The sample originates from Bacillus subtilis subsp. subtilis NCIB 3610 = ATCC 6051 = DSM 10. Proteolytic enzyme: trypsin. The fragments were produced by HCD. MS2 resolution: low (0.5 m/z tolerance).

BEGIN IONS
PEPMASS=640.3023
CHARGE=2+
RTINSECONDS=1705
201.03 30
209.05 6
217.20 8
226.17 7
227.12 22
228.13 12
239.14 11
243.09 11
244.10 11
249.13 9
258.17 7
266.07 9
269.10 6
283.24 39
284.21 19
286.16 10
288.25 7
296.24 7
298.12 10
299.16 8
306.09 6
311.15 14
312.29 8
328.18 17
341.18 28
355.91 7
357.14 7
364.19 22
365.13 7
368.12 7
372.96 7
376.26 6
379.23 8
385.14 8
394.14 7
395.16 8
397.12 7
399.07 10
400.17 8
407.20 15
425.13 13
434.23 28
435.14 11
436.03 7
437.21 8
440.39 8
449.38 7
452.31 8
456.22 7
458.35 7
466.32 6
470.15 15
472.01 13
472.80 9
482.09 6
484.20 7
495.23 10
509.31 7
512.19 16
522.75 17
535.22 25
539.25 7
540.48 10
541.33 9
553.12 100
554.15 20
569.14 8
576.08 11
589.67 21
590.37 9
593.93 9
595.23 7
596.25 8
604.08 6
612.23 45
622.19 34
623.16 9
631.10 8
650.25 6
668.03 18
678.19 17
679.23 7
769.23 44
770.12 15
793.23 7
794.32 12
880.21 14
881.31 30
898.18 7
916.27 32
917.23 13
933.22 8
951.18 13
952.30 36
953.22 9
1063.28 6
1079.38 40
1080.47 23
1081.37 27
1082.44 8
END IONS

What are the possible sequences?
SIYFTDPDGHK (confidence 0.99)

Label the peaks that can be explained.
341.18 y3, 456.22 y4, 553.12 y5, 668.03 y6, 769.23 y7, 385.14 y7^2, 916.27 y8, 1079.38 y9, 201.03 b2, 364.19 b3, 612.23 b5, 266.07 y2-H2O, 535.22 y5-H2O, 650.25 y6-H2O, 365.13 b3+i, 554.15 y5+i, 770.12 y7+i, 917.23 y8+i, 1080.47 y9+i